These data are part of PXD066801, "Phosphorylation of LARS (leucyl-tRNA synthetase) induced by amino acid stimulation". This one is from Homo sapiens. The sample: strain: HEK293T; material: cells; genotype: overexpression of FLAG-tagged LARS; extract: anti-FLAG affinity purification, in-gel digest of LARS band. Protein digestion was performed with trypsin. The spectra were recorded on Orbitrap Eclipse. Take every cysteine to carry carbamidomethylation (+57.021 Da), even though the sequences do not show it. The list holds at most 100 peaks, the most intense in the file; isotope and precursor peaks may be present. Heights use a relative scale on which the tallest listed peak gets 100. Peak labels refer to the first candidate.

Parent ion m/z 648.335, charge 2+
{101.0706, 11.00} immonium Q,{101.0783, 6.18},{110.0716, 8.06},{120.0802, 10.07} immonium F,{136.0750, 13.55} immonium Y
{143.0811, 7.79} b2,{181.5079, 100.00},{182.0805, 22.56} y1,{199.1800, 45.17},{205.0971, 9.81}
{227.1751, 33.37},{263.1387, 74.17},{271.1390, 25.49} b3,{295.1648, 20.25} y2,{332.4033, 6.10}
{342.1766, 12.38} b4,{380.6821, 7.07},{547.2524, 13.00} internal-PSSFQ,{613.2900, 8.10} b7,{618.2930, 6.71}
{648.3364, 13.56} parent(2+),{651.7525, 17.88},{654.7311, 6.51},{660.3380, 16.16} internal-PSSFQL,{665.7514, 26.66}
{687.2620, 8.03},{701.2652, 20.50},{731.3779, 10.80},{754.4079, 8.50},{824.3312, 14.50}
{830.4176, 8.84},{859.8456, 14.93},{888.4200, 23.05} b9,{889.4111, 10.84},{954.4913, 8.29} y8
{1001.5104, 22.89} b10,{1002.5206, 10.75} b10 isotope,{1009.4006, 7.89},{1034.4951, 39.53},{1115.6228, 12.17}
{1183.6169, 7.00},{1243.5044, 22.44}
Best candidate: AAQAPSSFQLLY
Probability: 0.99
Mods: none
Molecular formula: C60H90N14O18
Explained intensity: 31%
Cleavages seen: 7 of 11
Precursor neutral mass: 1294.655 Da
Residues whose order the peaks leave open: P5-S7, F8-Q9